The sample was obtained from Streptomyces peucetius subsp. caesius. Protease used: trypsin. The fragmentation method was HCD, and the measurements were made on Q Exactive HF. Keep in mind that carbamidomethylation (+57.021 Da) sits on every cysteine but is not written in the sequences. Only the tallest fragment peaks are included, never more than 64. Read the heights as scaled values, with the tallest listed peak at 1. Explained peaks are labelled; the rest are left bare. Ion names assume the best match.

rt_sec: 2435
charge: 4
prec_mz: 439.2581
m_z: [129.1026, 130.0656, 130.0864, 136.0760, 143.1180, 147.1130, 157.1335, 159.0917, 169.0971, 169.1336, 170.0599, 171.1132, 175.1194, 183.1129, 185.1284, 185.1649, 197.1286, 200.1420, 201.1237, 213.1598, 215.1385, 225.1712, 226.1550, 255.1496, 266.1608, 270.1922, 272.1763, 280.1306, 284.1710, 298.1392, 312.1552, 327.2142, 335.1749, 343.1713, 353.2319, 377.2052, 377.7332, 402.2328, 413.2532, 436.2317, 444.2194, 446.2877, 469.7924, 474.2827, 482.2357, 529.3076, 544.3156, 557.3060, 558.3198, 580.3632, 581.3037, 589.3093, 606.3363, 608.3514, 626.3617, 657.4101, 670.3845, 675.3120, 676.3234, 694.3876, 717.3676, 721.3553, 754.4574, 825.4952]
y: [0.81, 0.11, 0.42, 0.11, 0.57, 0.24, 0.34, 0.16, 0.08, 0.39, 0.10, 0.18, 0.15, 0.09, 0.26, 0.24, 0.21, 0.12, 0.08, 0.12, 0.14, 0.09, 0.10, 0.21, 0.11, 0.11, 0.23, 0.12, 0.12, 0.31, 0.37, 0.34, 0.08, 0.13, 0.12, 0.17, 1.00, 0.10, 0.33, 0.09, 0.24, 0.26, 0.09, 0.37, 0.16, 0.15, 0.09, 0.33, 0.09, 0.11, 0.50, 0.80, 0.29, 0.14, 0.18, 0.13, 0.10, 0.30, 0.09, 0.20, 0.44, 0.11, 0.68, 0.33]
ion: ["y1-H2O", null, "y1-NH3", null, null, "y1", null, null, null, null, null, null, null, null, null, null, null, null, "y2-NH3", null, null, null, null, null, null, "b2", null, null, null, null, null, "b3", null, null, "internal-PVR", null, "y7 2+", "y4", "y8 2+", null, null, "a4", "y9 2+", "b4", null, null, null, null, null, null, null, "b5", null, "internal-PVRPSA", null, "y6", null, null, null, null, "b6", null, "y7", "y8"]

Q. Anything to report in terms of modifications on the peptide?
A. None.

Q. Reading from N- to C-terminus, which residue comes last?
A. K (lysine).

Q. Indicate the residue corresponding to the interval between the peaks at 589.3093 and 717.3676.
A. With a residue mass of 128.0586, glutamine (Q) matches the gap of 128.0583.

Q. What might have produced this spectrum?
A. RLGFDQVIAPVRPSAK (99%)

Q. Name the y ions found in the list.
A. y1, y4, y6, y7, y8 and y9.

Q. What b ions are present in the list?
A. b2, b3, b4, b5 and b6.

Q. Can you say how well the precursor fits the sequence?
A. That is an error of +1.9 ppm, since the calculated m/z is 439.2572.

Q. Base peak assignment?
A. m/z 377.7332 = y7 2+; the last 7 residues (PVRPSAK), charge 2+.